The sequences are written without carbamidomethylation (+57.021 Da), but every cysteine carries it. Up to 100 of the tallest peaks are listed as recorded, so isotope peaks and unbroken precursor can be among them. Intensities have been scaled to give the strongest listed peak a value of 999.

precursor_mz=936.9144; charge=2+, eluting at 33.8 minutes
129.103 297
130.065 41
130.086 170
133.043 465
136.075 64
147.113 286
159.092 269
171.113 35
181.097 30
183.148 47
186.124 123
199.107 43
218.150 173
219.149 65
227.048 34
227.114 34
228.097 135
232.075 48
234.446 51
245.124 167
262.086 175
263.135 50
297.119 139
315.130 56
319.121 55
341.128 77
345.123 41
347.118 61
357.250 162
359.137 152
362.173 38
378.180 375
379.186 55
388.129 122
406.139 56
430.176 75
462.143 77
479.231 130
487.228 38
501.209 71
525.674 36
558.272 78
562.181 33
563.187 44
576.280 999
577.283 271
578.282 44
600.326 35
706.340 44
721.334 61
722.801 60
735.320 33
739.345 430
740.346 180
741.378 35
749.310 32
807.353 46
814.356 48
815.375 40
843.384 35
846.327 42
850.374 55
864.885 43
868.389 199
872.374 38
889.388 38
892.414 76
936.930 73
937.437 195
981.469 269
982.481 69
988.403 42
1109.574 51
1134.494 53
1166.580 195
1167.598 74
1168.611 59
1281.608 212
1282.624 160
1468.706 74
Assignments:
mz,ion
147.11,y1
218.15,y2
378.18,y3
479.23,y4
576.28,y5
739.35,y6
868.39,y7
981.47,y8
1109.57,y9
1166.58,y10
1281.61,y11
814.36,y13^2+
864.89,y14^2+
406.14,b3
1134.49,b9
129.10,y1-18
130.09,y1-17
558.27,y5-18
721.33,y6-18
850.37,y7-18
228.10,b2-18
388.13,b3-18
988.40,b8-17
171.11,int. PT-28
181.10,int. PT-18
186.12,int. GK
199.11,int. PT
232.08,int. CA
262.09,int. TC
319.12,int. CW-28
347.12,int. CW
359.14,int. WDG
362.17,int. YPT
430.18,int. PTCA
462.14,int. CWD
487.23,int. WDGK
133.04,immonium C(cam)
136.08,immonium Y
159.09,immonium W
379.19,y3 isotope
577.28,y5 isotope
578.28,y5 2nd isotope
740.35,y6 isotope
ID: [+43.0058]-TTCWDGKLEYPTCAK
Posterior probability: 0.99
Mods: carbamylation on the N-terminus
Calculated mass: 1871.8182 Da
Precursor error: -2.1 ppm
Matched intensity: 74%
Bond coverage: 14 of 14
Precursor neutral mass: 1871.814 Da
Order not shown by the fragments: none

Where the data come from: Origin (species): Homo sapiens. Recorded for this sample: material: lung tissue; clinical group: adjacent non-tumor lung; method: label-free LC-MS/MS, Q Exactive, basic reversed-phase fractionation; fraction: bRPLC fraction 03. The enzyme used for digestion was trypsin. Precursors were fragmented using HCD.